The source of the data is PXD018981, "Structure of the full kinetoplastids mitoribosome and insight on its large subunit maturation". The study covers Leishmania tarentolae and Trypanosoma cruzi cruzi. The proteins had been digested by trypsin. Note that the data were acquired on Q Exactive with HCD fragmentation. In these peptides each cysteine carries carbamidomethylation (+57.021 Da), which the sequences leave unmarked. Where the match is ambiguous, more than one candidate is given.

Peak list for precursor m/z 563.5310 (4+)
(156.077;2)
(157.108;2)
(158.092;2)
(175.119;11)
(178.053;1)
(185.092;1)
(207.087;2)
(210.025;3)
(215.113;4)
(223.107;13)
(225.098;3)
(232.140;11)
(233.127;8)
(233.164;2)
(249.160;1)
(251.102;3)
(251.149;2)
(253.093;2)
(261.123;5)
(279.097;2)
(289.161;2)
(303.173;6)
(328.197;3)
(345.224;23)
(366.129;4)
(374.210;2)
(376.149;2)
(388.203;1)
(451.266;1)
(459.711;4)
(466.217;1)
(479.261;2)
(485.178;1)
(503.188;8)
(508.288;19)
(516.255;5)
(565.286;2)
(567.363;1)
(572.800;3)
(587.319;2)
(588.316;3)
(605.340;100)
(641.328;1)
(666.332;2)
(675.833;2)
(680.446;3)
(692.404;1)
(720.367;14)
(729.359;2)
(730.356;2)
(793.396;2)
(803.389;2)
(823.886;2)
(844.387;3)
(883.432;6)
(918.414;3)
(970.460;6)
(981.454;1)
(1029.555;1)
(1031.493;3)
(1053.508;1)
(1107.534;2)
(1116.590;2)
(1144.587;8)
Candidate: N[Deamidated]GHRVTHDLIHSYDPYIGR [0.95]
Formula: C99H147N31O30
Calculated mass: 2250.0930 Da
Precursor error: +0.8 ppm
Intensity explained: 90%
Species: Leishmania tarentolae
Measured neutral mass: 2250.095 Da
Ions assigned: 175.12: y1, 232.14: y2, 345.22: y3, 508.29: y4, 605.34: y5, 303.17: y5++, 720.37: y6, 883.43: y7, 970.46: y8, 1107.53: y9, 793.40: y13++, 466.22: b4, 156.08: b4+++, 565.29: b5, 666.33: b6, 803.39: b7, 918.41: b8, 459.71: b8++, 1031.49: b9, 516.26: b9++, 1144.59: b10, 572.80: b10++, 641.33: b11++, 823.89: b14++, 157.11: y1-H2O, 158.09: y1-NH3, 215.11: y2-NH3, 328.20: y3-NH3, 588.32: y5-NH3, 225.10: b4-NH3++, 675.83: b12-H2O++, 1116.59: a10, 223.11: int(SY-CO), 233.13: int(PY-CO), 251.10: int(SY), 251.15: int(IH), 253.09: int(HD), 261.12: int(PY), 279.10: int(YD), 366.13: int(SYD), 374.21: int(PYI), 376.15: int(YDP), 451.27: int(LIHS), 479.26: int(HDLI), 503.19: int(HSYD)